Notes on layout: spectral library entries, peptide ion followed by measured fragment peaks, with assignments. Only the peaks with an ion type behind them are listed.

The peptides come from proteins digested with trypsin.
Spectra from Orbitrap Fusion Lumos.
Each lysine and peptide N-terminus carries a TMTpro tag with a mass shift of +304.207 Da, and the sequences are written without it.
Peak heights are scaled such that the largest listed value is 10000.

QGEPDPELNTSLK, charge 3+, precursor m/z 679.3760
1284.638   146 b9+
1170.590   627 b8+
1142.599   219 a8+
1057.511   3547 b7+
1029.518   478 a7+
979.614   283 y6+
962.594   264 y6-H2O+ isotope
961.598   219 y6-H2O+
866.526   1316 y5+
849.501   732 y5-NH3+
848.513   726 y5-H2O+
831.415   9146 b5+
813.404   1320 b5-H2O+
752.481   2002 y4+
734.471   359 y4-H2O+
716.393   274 b4+
709.400   126 y10++
651.435   3862 y3+
633.425   398 y3-H2O+
619.336   10000 b3+
594.847   314 y8-NH3++
594.348   151 y8-H2O++
591.342   1144 a3+
564.403   4199 y2+
490.294   1140 b2+
454.227   710 int(PELN)
451.319   7759 y1+
439.182   1105 int(EPDP)
433.272   2223 b1+
367.740   191 y4-H2O++
342.130   164 int(EPD)
340.185   738 int(PEL)
305.214   867 cleaved tag
228.134   380 int(LN)
227.102   3091 int(EP)
216.097   781 int(NT)
213.087   1384 int(PD)
199.107   1010 int(EP-CO)
Certainty: very strong, 99%

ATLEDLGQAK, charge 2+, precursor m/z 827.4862
1203.655   1387 b9+
1132.626   1343 b8+
1064.593   1462 y7+
1004.556   931 b7+
947.539   3250 b6+
935.547   4500 y6+
834.450   7848 b5+
820.521   10000 y5+
818.480   2321 prec-H2O++
719.426   5214 b4+
707.436   4399 y4+
590.383   2638 b3+
522.357   3590 y2+
477.299   3007 b2+
451.320   5047 y1+
376.253   3502 b1+
305.214   2107 cleaved tag
Certainty: very strong, 99%

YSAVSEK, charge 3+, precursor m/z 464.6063
725.414   2169 b4+
667.393   4802 y3+
649.380   598 y3-H2O+
626.346   10000 b3+
608.334   2108 b3-H2O+
598.353   1675 a3+
580.363   2700 y2+
562.349   995 y2-H2O+
555.309   4912 b2+
537.298   2505 b2-H2O+
468.276   1794 b1+
451.319   9390 y1+
440.281   739 a1+
305.215   1302 cleaved tag
281.680   1157 y2-H2O++
226.164   425 y1++
217.082   587 int(SE)
189.087   1154 int(SE-CO)
Certainty: very strong, 98%

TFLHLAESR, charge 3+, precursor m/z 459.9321
972.528   724 y8+
825.455   1008 y7+
803.473   582 b4+
712.374   4377 y6+
695.339   435 y6-NH3+
666.414   10000 b3+
638.418   1998 a3+
575.314   9995 y5+
553.330   7920 b2+
535.320   1301 b2-H2O+
525.334   1572 a2+
462.230   7080 y4+
406.262   3730 b1+
402.239   2057 b4++
391.195   836 y3+
356.689   2351 y6++
305.214   1755 cleaved tag
262.151   4392 y2+
251.151   1263 int(LH)
245.124   1787 y2-NH3+
175.119   1937 y1+
120.081   3984 imm. F
110.071   9453 imm. H
Certainty: very strong, 99%